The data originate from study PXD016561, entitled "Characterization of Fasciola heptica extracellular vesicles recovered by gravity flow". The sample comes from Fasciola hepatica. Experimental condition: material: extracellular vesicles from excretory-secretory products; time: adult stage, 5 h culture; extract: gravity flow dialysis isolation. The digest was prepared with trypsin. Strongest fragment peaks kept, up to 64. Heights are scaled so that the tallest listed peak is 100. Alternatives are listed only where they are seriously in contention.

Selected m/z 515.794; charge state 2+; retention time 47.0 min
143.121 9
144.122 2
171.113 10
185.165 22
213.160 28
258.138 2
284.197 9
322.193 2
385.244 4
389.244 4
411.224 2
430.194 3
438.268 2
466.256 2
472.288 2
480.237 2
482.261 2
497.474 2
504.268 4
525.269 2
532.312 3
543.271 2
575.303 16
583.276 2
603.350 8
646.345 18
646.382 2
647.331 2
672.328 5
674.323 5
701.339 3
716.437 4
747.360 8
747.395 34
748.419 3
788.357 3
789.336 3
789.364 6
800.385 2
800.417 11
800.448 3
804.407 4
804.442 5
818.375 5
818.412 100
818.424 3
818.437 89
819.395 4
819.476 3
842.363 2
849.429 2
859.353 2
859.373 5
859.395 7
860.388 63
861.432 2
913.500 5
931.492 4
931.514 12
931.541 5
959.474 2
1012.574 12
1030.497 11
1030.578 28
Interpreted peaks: 389.244 = y3 +LEK, 504.268 = y4 +D, 575.303 = y5 +A, 646.345 = y6 +A, 747.395 = y7 +T, 818.424 = y8 +A, 931.514 = y9 +L, 466.256 = y9++, 213.160 = b2 +VL, 284.197 = b3 +A, 385.244 = b4 +T, 800.417 = y8-H2O, 913.500 = y9-H2O, 438.268 = b5-H2O, 185.165 = a2, 1030.578 = prec
ID: VLATAADLEK
ID confidence: 0.99
Could also be: none
Modified residues: none; Formula: C45H79N11O16; Monoisotopic mass: 1029.5706 Da; Backbone bonds with an ion: 7 of 9; Observed mass: 1029.573 Da; Stretches of unproven order: L8-K10